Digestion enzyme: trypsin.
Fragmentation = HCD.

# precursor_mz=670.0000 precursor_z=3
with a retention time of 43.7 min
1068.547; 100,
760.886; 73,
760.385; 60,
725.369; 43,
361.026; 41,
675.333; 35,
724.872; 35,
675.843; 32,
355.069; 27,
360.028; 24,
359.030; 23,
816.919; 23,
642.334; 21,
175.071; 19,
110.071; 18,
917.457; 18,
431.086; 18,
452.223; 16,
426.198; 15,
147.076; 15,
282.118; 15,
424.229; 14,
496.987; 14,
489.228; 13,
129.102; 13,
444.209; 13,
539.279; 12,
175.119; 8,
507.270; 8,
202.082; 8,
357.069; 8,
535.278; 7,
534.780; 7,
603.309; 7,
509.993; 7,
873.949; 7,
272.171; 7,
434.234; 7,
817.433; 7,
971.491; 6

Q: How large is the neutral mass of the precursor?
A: It is 2006.978 Da, since (m/z − 1.00728) × 3 gives that value.

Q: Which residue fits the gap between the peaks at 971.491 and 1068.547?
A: Observed difference: 97.056. Matching residue: proline (P). Residue mass: 97.053.

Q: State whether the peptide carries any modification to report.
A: No, there is none to report.

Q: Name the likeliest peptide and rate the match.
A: SSSNLAVSGHPFYQVSATR
Estimated confidence: very high

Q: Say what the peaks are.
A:
ion	m/z
y9	1068.547
y14(2+) iso1	760.886
y14(2+)	760.385
y13(2+) iso1	725.369
y12(2+)	675.333
y13(2+)	724.872
y15(2+)	816.919
b2	175.071
immonium H	110.071
a2	147.076
internal SGH	282.118
b5	489.228
y1	175.119
internal SN	202.082
y9(2+) iso1	535.278
y9(2+)	534.780
y10(2+)	603.309
y16(2+)	873.949
y4	434.234
y8	971.491

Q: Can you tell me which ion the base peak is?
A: That's y9 at m/z 1068.547, in other words the last 9 residues (PFYQVSATR), charge 1+.

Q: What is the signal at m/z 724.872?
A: The peak at m/z 724.872 is assigned to y13(2+), which represents the last 13 residues (VSGHPFYQVSATR), charge 2+.